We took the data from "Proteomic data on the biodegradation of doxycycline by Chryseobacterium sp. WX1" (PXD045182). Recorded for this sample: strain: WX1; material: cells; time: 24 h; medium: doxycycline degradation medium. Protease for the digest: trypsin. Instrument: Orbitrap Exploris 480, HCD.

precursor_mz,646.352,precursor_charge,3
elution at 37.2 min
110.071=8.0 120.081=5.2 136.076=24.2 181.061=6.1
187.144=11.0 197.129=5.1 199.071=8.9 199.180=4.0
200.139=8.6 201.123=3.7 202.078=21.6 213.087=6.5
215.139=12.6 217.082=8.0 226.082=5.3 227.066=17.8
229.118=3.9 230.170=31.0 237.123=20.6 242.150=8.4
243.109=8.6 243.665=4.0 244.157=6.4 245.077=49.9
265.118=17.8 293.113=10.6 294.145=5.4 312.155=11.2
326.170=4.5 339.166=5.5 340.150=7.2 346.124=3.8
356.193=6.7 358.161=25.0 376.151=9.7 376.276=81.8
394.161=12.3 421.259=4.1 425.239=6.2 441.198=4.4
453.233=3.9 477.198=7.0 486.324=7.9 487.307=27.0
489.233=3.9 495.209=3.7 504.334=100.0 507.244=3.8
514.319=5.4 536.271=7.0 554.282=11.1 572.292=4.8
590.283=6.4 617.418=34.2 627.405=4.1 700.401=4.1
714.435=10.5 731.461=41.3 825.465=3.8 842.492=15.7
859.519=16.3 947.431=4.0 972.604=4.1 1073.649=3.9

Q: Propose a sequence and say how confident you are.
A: EDILTYETLQNLQK[TMT6plex]
Estimated confidence: 99%

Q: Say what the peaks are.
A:
- immonium Y, 136.076
- internal LT-CO, 187.144
- internal LT-H2O, 197.129
- internal DI-CO, 201.123
- internal LT, 215.139
- a2, 217.082
- b2-H2O, 227.066
- internal DI, 229.118
- cleaved tag, 230.170
- internal TY-CO, 237.123
- internal LQ, 242.150
- internal QN, 243.109
- y2-NH3^2, 244.157
- b2, 245.077
- internal TY, 265.118
- internal YE, 293.113
- b3-H2O, 340.150
- internal LQN, 356.193
- b3, 358.161
- internal TYE-H2O, 376.151
- y1, 376.276
- internal TYE, 394.161
- b4-H2O, 453.233
- y2-H2O, 486.324
- y2-NH3, 487.307
- internal TYET, 495.209
- y2, 504.334
- internal LTYE, 507.244
- b5-H2O, 554.282
- b5, 572.292
- y3, 617.418
- y4-NH3, 714.435
- y4, 731.461
- y5-NH3, 842.492
- y5, 859.519
- b8-H2O, 947.431
- y6, 972.604
- y7, 1073.649

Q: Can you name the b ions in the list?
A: b2, b3 and b5.

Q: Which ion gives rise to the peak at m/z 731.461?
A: m/z: 731.461 | Ion: y4 | Description: the last 4 residues (NLQK), charge 1+